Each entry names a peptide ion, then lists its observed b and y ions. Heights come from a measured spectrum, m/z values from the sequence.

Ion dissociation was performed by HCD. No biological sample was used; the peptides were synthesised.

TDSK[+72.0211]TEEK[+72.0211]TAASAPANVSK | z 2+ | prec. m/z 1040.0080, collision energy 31
147.11 : 9 y1, 217.08 : 8 b2, 234.14 : 23 y2, 304.11 : 15 b3, 333.21 : 15 y3, 615.35 : 100 y6,
686.38 : 58 y7, 697.32 : 2 b12++, 773.42 : 21 y8, 844.45 : 44 y9, 863.36 : 9 b7, 915.49 : 57 y10,
931.97 : 19 y17++, 1016.54 : 38 y11, 1063.48 : 16 b8, 1216.65 : 23 y12, 1306.60 : 11 b11, 1345.70 : 2 y13,
1464.67 : 6 b13, 1474.74 : 2 y14, 1575.79 : 6 y15

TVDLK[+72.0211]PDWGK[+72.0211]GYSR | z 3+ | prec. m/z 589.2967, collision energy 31
175.12 : 100 y1, 201.12 : 40 b2, 262.15 : 14 y2, 316.15 : 81 b3, 341.68 : 8 y5++, 421.22 : 8 b7++,
425.21 : 76 y3, 429.23 : 41 b4, 463.23 : 10 y7++, 482.24 : 43 y4, 569.27 : 24 y9++, 629.35 : 11 b5,
726.40 : 2 b6, 739.37 : 42 y6, 796.39 : 3 b13++, 841.43 : 2 b7, 925.45 : 16 y7, 1040.48 : 1 y8,
1137.53 : 26 y9, 1337.65 : 5 y10

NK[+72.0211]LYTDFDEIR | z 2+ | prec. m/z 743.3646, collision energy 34
175.12 : 35 y1, 288.20 : 21 y2, 315.17 : 100 b2, 417.25 : 15 y3, 428.25 : 30 b3, 532.27 : 5 y4,
679.34 : 29 y5, 794.37 : 15 y6, 895.42 : 44 y7, 1058.48 : 98 y8, 1171.56 : 87 y9

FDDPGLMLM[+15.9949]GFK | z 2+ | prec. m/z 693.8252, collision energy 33
147.11 : 35 y1, 263.10 : 78 b2, 294.18 : 14 y2, 351.20 : 32 y3, 378.13 : 64 b3, 498.24 : 31 y4,
505.26 : 77 y9++, 532.20 : 9 b5, 611.32 : 47 y5, 645.29 : 6 b6, 742.36 : 65 y6, 855.45 : 27 y7,
912.47 : 71 y8, 1009.52 : 100 y9, 1124.55 : 19 y10, 1239.57 : 5 y11

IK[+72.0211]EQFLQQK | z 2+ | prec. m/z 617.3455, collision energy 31
147.11 : 87 y1, 275.17 : 17 y2, 314.21 : 61 b2, 332.19 : 3 y5++, 403.23 : 19 y3, 443.25 : 54 b3,
516.31 : 17 y4, 560.80 : 23 y8++, 571.31 : 23 b4, 663.38 : 42 y5, 718.38 : 14 b5, 791.44 : 23 y6,
831.46 : 1 b6, 920.48 : 100 y7, 959.52 : 8 b7, 1120.60 : 25 y8

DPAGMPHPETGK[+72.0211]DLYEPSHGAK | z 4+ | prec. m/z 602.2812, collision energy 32
147.11 : 59 y1, 213.09 : 36 b2, 218.15 : 1 y2, 275.17 : 5 y3, 284.12 : 30 b3, 298.66 : 14 y6++,
341.15 : 20 b4, 353.65 : 3 b7++, 402.18 : 2 b8++, 412.23 : 8 y4, 430.86 : 1 b12+++, 444.71 : 10 y8++,
499.26 : 7 y5, 558.77 : 5 y10++, 567.61 : 3 y15+++, 569.24 : 2 b6, 596.32 : 100 y6, 604.27 : 2 b16+++,
613.30 : 1 y16+++, 645.65 : 8 y17+++, 645.79 : 16 b12++, 687.34 : 5 y12++, 703.31 : 23 b13++, 706.30 : 12 b7,
725.36 : 32 y7, 732.01 : 6 y20+++, 737.86 : 4 y13++, 759.85 : 5 b14++, 803.35 : 4 b8, 850.91 : 9 y15++,
888.42 : 26 y8, 1001.51 : 9 y9, 1066.47 : 3 b19++, 1116.53 : 10 y10, 1290.58 : 4 b12, 1405.61 : 5 b13,
1518.69 : 2 b14, 1700.81 : 1 y15

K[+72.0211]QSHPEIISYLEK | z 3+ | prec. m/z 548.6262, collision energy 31
195.12 : 13 y3++, 276.16 : 97 y2, 329.18 : 89 b2, 389.24 : 38 y3, 390.19 : 72 b6++, 416.21 : 35 b3,
546.30 : 100 y9++, 553.27 : 67 b4, 614.83 : 22 y10++, 628.32 : 42 b10++, 639.33 : 55 y5, 752.42 : 63 y6,
779.37 : 10 b6, 865.50 : 73 y7, 892.45 : 66 b7, 994.55 : 73 y8, 1005.54 : 5 b8, 1091.60 : 61 y9

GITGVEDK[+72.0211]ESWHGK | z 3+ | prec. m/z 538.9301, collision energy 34
147.11 : 18 y1, 171.11 : 74 b2, 204.13 : 72 y2, 272.16 : 10 b3, 341.19 : 100 y3, 472.24 : 19 y7++,
527.27 : 24 y4, 529.75 : 24 y8++, 594.27 : 30 y9++, 614.30 : 79 y5, 643.80 : 20 y10++, 672.31 : 41 y11++,
672.32 : 41 b7, 722.84 : 34 y12++, 743.35 : 80 y6, 943.46 : 50 y7, 1058.49 : 82 y8, 1187.53 : 91 y9,
1286.60 : 9 y10